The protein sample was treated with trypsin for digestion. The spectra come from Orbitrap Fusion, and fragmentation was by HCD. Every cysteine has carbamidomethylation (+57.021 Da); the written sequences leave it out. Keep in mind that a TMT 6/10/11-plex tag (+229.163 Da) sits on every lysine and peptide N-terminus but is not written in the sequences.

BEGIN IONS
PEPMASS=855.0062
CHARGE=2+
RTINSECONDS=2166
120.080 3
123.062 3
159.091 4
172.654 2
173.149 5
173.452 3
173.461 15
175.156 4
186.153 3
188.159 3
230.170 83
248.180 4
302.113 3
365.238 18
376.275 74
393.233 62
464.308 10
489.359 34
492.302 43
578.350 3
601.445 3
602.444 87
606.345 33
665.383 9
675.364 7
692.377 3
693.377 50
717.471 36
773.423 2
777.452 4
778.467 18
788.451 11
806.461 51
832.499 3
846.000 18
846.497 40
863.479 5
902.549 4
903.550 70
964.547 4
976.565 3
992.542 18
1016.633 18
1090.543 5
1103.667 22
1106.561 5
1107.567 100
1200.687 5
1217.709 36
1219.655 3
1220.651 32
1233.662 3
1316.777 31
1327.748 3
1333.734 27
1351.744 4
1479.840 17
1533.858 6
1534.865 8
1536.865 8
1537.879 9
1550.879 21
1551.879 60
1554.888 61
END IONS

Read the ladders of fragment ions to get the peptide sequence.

In neutral form, the 2+ precursor at m/z 855.0062 has a mass of 1707.998 Da.

y-ion ladder, read starting at the C-terminus, from H2O plus a proton (19.018):
y1 376.275: +357.257 = K(+229.16)
y2 489.359: +113.084 = L/I
y3 602.444: +113.085 = L/I
y4 717.471: +115.027 = D
y5 903.550: +186.079 = W
y6 1016.633: +113.083 = L/I
y7 1103.667: +87.034 = S
y8 1217.709: +114.042 = N
y9 1316.777: +99.068 = V
Mass difference, last y ion to MH+: 392.23 = Y with the terminal +229.16

b series, reading in from the N-terminus, initial value a proton (1.007):
b1 393.233: +392.226 = Y with the terminal +229.16
b2 492.302: +99.069 = V
b3 606.345: +114.043 = N
b4 693.377: +87.032 = S
b5 806.461: +113.084 = L/I
b6 992.542: +186.081 = W
b7 1107.567: +115.025 = D
b8 1220.651: +113.084 = L/I
b9 1333.734: +113.083 = L/I
The gap from the last b ion to the whole peptide (MH+, less water) is 357.26, which corresponds to K(+229.16)

The peptide YVNSIWDLLK is the match, with a theoretical mass of 1707.997 Da. These steps cannot tell L from I.

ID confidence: 0.99
Peaks accounted for: imm. W 159.091; cleaved tag 230.170; WD internal 302.113; a(1) 365.238; y(1) 376.275; b(1) 393.233; a(2) 464.308; y(2) 489.359; b(2) 492.302; a(3) 578.350; y(3) 602.444; b(3) 606.345; a(4) 665.383; b(4)-H2O 675.364; b(4) 693.377; y(4) 717.471; a(5) 778.467; b(5)-H2O 788.451; b(5) 806.461; precursor-H2O²⁺ 846.000; precursor-NH3²⁺ 846.497; y(5) 903.550; a(6) 964.547; b(6) 992.542; y(6) 1016.633; b(7)-NH3 1090.543; y(7) 1103.667; b(7) 1107.567; y(8)-NH3 1200.687; y(8) 1217.709; b(8) 1220.651; y(9) 1316.777; b(9) 1333.734